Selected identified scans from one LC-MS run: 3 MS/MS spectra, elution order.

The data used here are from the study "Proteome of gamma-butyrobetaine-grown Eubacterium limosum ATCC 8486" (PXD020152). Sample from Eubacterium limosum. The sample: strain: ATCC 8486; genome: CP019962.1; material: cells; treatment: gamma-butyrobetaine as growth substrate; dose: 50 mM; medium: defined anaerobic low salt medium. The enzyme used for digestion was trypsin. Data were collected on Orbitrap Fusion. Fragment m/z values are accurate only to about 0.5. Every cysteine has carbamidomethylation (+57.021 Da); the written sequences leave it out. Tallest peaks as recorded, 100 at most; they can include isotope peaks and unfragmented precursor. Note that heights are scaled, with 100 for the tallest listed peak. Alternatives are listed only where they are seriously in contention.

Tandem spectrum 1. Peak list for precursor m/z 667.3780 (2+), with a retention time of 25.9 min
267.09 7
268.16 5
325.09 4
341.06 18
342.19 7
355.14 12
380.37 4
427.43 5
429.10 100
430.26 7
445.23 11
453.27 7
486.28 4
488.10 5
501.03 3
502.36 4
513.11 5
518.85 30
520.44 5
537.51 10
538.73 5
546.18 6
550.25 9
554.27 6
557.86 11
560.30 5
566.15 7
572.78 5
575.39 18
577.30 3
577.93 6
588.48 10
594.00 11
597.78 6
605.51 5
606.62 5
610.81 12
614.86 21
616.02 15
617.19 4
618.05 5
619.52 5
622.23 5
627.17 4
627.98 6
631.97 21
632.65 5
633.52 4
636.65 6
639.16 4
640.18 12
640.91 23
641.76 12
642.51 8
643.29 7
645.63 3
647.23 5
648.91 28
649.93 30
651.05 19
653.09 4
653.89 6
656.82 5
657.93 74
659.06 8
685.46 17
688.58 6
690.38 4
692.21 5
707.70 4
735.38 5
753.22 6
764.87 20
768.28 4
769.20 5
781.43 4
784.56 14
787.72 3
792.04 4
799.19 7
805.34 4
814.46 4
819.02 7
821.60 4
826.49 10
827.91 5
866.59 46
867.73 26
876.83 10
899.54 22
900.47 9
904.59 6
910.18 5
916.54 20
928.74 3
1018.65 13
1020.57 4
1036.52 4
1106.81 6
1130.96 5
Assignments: 588.48 -> y6, 685.46 -> y7 +P, 784.56 -> y8 +V, 899.54 -> y9 +D, 1036.52 -> y10 +H, 518.85 -> y10^2+, 575.39 -> y11^2+ +L, 610.81 -> y12^2+ +A, 550.25 -> b5, 1018.65 -> y10-18, 657.93 -> prec-18^2+, 900.47 -> y9 isotope
Possible identities:
#1 IALHDVPAEAIGK - 99%
Elemental formula: C60H100N16O18
Calculated mass: 1332.7402 Da
Species: Eubacterium limosum
Neutral mass: 1332.741 Da
Order taken from the database: A8-K13

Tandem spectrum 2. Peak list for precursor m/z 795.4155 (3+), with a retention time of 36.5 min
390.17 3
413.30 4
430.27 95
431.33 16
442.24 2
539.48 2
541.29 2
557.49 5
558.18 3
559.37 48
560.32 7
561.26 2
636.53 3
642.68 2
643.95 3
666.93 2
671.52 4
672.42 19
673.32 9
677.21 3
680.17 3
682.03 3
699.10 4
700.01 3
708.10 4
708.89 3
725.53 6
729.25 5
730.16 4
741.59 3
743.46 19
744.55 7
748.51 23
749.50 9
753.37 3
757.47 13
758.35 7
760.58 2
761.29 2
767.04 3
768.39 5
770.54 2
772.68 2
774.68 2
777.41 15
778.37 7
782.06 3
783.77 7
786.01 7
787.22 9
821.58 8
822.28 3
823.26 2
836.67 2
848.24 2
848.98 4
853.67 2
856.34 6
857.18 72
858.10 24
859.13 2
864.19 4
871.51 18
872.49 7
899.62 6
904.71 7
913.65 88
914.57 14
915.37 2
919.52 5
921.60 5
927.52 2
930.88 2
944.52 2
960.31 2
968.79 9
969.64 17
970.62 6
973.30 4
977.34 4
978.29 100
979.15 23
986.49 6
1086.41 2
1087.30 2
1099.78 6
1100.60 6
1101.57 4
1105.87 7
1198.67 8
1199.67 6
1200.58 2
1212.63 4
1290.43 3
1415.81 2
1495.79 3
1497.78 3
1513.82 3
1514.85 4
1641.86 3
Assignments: 430.27 -> y4, 559.37 -> y5 +E, 672.42 -> y6 +L, 871.51 -> y8 +QA, 986.49 -> b9, 1198.67 -> b11 +IV, 1513.82 -> b14 +DTV, 757.47 -> b14^2+, 857.18 -> b16^2+ +QA, 913.65 -> b17^2+ +L, 978.29 -> b18^2+ +E, 413.30 -> y4-17, 541.29 -> y5-18, 1495.79 -> b14-18, 748.51 -> b14-18^2+, 743.46 -> y7 or b7, 431.33 -> y4 isotope, 560.32 -> y5 isotope, 673.32 -> y6 isotope, 872.49 -> y8 isotope, 1199.67 -> b11 isotope, 1514.85 -> b14 isotope
Possible identities:
#1 VIESQSVDQIVDTVQALEPGTR - 99%
Elemental formula: C101H170N28O38
Calculated mass: 2383.2231 Da
Species: Eubacterium limosum
Neutral mass: 2383.225 Da
Order taken from the database: V1-Q9, I10-V11, D12-V14, Q15-A16, P19-R22

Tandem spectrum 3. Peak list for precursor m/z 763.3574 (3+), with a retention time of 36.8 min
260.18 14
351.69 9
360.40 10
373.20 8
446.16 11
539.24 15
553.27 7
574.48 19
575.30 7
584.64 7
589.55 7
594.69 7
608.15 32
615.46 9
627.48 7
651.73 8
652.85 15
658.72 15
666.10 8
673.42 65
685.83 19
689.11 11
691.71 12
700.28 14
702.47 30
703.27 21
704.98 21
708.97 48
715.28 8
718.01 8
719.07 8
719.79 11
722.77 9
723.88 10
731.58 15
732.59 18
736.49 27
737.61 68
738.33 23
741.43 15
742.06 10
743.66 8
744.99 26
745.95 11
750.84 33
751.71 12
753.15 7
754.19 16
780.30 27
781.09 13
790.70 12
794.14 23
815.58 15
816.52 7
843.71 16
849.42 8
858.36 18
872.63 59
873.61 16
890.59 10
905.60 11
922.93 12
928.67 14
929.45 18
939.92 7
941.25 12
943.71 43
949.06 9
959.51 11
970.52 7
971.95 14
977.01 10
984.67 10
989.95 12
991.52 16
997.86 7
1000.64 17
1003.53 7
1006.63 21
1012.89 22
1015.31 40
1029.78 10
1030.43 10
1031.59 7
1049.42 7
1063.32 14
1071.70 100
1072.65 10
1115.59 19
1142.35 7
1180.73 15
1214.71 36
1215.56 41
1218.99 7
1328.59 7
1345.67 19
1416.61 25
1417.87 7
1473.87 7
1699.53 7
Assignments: 260.18 -> y2 +IK, 446.16 -> y4 +DA, 574.48 -> y5 +Q, 702.47 -> y6 +Q, 815.58 -> y7 +L, 872.63 -> y8 +G, 943.71 -> y9 +A, 977.01 -> y17^2+, 1012.89 -> y18^2+ +A, 738.33 -> b6, 1000.64 -> b8 +DF, 1115.59 -> b9 +D, 1214.71 -> b10 +V, 608.15 -> b10^2+, 1345.67 -> b11 +M, 673.42 -> b11^2+, 1416.61 -> b12 +A, 708.97 -> b12^2+, 1473.87 -> b13 +G, 737.61 -> b13^2+, 794.14 -> b14^2+ +L, 858.36 -> b15^2+ +Q, 1015.31 -> b18^2+ +QDA, 1071.70 -> b19^2+ +I, 1417.87 -> y13-18, 1003.53 -> y18-18^2+, 970.52 -> b17-18^2+, 575.30 -> y5 isotope, 816.52 -> y7 isotope, 873.61 -> y8 isotope
Possible identities:
#1 TYACELDFDVMAGLQQDAIK - 99%
Elemental formula: C99H154N24O34S2
Calculated mass: 2287.0501 Da
Species: Eubacterium limosum
Neutral mass: 2287.050 Da
Order taken from the database: T1-Y2, C4-L6, D7-F8, D17-A18